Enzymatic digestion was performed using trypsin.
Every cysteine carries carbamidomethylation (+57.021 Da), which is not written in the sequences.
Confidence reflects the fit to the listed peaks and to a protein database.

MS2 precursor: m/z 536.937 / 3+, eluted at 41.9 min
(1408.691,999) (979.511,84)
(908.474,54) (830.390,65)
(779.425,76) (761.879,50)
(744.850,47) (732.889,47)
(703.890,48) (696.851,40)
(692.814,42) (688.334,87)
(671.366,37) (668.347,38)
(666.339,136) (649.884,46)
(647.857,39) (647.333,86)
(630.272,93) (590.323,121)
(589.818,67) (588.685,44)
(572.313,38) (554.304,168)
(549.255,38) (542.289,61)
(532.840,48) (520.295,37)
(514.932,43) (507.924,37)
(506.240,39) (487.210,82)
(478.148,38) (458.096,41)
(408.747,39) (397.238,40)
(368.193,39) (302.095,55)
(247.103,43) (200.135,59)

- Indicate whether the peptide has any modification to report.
  No modification to report.

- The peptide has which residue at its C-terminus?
  Lysine (K)

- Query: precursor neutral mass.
  It is 1607.789 Da, since (m/z − 1.00728) × 3 gives that value.

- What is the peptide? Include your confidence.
  SLDDAKAEIEYGLGK
Est. probability: 99%

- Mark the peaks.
  666.339 → y(6)
779.425 → y(7)
908.474 → y(8)
979.511 → y(9)
554.304 → y(10)(2+)
589.818 → y(11)(2+)
647.333 → y(12)(2+)
1408.691 → y(13)
830.390 → b(8)
302.095 → int. DDA

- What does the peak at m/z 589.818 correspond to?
  m/z 589.818, ion y(11)(2+), the last 11 residues (AKAEIEYGLGK), charge 2+.

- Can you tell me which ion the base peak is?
  The peak at m/z 1408.691 is y(13): the last 13 residues (DDAKAEIEYGLGK), charge 1+.

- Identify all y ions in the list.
  y6, y7, y8, y9, y10, y11, y12 and y13.

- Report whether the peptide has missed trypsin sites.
  The number of missed sites is 1: after K6.